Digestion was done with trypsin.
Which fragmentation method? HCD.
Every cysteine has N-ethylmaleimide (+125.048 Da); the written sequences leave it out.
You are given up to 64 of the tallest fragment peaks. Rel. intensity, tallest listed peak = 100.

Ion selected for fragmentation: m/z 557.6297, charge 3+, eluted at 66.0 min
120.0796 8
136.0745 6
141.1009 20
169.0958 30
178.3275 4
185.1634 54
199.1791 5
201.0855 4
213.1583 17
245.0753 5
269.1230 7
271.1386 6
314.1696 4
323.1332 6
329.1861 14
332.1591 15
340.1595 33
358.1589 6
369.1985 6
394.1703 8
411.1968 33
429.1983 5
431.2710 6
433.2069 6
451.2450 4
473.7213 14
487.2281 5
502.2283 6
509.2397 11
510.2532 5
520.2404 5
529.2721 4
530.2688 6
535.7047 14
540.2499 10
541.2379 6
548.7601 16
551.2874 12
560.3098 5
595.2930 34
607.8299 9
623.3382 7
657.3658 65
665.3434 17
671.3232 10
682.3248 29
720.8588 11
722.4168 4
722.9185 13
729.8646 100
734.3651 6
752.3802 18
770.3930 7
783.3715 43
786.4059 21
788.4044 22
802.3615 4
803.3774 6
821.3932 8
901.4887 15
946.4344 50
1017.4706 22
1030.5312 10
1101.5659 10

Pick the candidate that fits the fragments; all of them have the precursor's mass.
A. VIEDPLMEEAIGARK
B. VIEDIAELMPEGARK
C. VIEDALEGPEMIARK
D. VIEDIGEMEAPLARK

B

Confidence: secure, 99%
Matched peaks: {"a2": 185.1634, "int. AE": 201.0855, "b2": 213.1583, "int. ED": 245.0753, "int. IAE": 314.1696, "y6 2+": 329.1861, "int. IED": 358.1589, "int. EDIA": 429.1983, "y4": 431.2710, "y8 2+": 451.2450, "y10 2+": 551.2874, "y5": 560.3098, "y11 2+": 607.8299, "b6-H2O": 623.3382, "y6": 657.3658, "y12 2+": 665.3434, "y13-H2O 2+": 720.8588, "y13 2+": 729.8646, "b7-H2O": 752.3802, "b7": 770.3930, "y14 2+": 786.4059, "y7": 788.4044, "y8": 901.4887, "y9": 1030.5312, "y10": 1101.5659}